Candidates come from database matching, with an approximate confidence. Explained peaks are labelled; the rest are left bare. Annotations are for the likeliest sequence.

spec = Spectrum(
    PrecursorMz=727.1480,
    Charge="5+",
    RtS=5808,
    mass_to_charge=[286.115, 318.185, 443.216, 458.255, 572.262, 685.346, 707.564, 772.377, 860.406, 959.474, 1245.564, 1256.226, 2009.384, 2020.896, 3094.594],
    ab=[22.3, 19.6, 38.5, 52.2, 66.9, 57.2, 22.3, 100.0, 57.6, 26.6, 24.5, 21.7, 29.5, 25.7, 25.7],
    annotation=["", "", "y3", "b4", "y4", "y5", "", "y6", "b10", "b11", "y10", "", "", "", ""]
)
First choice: RAMVSSGGGGVTSEHKQQNQLYALDNMSIEMHR [90%]
Modifications: none | Precursor mass error: -1.5 ppm | Share of listed intensity explained: 72% | Species: Leishmania tarentolae | Observed mass: 3630.704 Da | Stretches of unproven order: R1-V4, S5-G10, T12-A23, L24-M27, M31-R33

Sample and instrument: The study's record names Leishmania tarentolae and Trypanosoma cruzi cruzi. Digestion of the proteins employed trypsin. Analysis was carried out on Q Exactive.